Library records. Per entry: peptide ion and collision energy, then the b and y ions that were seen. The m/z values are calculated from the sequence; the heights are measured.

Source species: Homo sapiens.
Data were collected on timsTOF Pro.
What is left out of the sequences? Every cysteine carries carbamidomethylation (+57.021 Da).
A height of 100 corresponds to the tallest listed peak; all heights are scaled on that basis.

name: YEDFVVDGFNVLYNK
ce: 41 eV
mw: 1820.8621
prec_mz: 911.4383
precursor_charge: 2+
peak_mz: [293.113, 408.140, 424.219, 537.303, 555.209, 636.372, 654.277, 750.414, 753.345, 897.483, 954.504, 1069.531, 1072.462, 1168.600, 1267.668, 1285.573, 1529.763]
ab: [67, 34, 40, 50, 100, 75, 96, 74, 7, 16, 72, 55, 54, 91, 30, 35, 46]
ion: ["b2", "b3", "y3", "y4", "b4", "y5", "b5", "y6", "b6", "y7", "y8", "y9", "b9", "y10", "y11", "b11", "y13"]

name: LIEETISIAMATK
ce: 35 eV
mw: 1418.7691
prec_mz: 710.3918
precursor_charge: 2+
peak_mz: [319.198, 356.218, 485.261, 521.275, 634.359, 699.392, 721.391, 834.475, 935.523, 1064.566, 1193.608]
ab: [100, 44, 95, 88, 81, 86, 79, 57, 35, 62, 61]
ion: ["y3", "b3", "b4", "y5", "y6", "b6", "y7", "y8", "y9", "y10", "y11"]

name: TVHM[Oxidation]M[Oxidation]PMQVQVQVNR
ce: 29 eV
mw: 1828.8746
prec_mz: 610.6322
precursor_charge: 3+
peak_mz: [289.162, 316.630, 365.157, 388.230, 430.677, 485.218, 494.706, 516.289, 544.240, 599.822, 615.357, 632.253, 743.416, 842.484, 860.346, 970.543, 988.405, 1087.473]
ab: [55, 48, 68, 28, 42, 13, 44, 44, 21, 39, 53, 52, 100, 65, 35, 29, 35, 18]
ion: ["y2", "b5^2", "b6^2", "y3", "b7^2", "b4", "b8^2", "y4", "b9^2", "y10^2", "y5", "b5", "y6", "y7", "b7", "y8", "b8", "b9"]

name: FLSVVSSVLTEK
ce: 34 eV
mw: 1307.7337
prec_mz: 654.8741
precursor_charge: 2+
peak_mz: [261.160, 490.287, 763.420, 862.488, 1048.589]
ab: [81, 100, 58, 83, 45]
ion: ["b2", "y4", "y7", "y8", "y10"]

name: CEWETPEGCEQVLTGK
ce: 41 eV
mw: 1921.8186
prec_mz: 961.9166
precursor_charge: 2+
peak_mz: [290.081, 305.182, 418.266, 476.160, 605.202, 706.250, 932.345, 991.488, 1120.530, 1217.583, 1318.631, 1447.673, 1633.753]
ab: [90, 65, 97, 100, 90, 51, 93, 82, 14, 74, 10, 79, 40]
ion: ["b2", "y3", "y4", "b3", "b4", "b5", "b7", "y9", "y10", "y11", "y12", "y13", "y14"]

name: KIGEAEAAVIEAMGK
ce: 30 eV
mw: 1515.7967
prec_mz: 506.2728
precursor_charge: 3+
peak_mz: [406.212, 428.250, 499.287, 535.254, 628.330, 638.316, 648.339, 699.367, 747.407, 770.404, 818.444, 869.473]
ab: [5, 33, 29, 87, 28, 10, 79, 66, 62, 100, 27, 33]
ion: ["y4", "b4", "b5", "y5", "b6", "y13^2", "y6", "b7", "y7", "b8", "y8", "b9"]

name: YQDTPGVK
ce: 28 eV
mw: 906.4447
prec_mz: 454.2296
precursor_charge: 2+
peak_mz: [246.181, 292.129, 303.203, 400.255, 407.156, 501.303, 508.204, 616.330, 662.278, 744.389, 761.346]
ab: [16, 24, 23, 100, 9, 36, 12, 48, 8, 34, 8]
ion: ["y2", "b2", "y3", "y4", "b3", "y5", "b4", "y6", "b6", "y7", "b7"]

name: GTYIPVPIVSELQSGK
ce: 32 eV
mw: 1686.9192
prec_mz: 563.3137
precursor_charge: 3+
peak_mz: [532.309, 631.345, 748.384, 841.482, 847.452, 960.536, 1057.589]
ab: [78, 100, 55, 64, 86, 62, 77]
ion: ["y5", "b6", "y7", "b8", "y8", "y9", "y10"]

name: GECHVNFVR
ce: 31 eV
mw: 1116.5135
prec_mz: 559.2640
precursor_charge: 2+
peak_mz: [274.187, 347.102, 421.256, 484.161, 535.299, 583.229, 634.367, 697.272, 771.426, 931.457]
ab: [46, 35, 40, 42, 51, 48, 51, 27, 100, 31]
ion: ["y2", "b3", "y3", "b4", "y4", "b5", "y5", "b6", "y6", "y7"]